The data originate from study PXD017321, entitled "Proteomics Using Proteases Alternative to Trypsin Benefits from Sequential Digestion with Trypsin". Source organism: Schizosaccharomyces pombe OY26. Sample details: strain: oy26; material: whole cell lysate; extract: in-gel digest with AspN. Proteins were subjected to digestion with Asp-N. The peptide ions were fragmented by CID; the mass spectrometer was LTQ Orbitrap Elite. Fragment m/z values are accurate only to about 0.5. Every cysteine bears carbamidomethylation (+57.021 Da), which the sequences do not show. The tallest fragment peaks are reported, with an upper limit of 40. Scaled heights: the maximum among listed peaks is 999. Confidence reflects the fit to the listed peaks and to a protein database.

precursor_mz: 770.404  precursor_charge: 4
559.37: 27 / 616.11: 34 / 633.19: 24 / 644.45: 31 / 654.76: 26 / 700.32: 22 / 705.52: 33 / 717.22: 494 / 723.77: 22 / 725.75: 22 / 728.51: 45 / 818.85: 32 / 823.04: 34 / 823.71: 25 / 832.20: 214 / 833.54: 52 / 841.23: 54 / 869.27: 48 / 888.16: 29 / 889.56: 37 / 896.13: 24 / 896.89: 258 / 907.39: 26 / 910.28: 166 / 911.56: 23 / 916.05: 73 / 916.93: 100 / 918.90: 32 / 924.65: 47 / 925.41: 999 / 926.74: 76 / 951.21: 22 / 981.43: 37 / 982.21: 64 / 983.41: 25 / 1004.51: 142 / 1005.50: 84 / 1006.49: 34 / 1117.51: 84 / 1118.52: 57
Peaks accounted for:
| m/z | ion |
|---|---|
| 717.22 | y(14)^2 |
| 832.20 | y(16)^2 |
| 889.56 | b(8) |
| 896.89 | y(17)^2 |
| 910.28 | b(26)-H2O^3 |
| 925.41 | y(18)^2 |
| 1004.51 | b(9) |
| 1005.50 | b(9) 13C |
| 1117.51 | b(10) |
| 1118.52 | b(10) 13C |
Match: (ac)-SVASKNLFDLLGEETPAATTTEKKTAASR - good, 90%
From protein: Ribosome-associated protein oga1 (oga1, O42914)
Position in protein: 2-30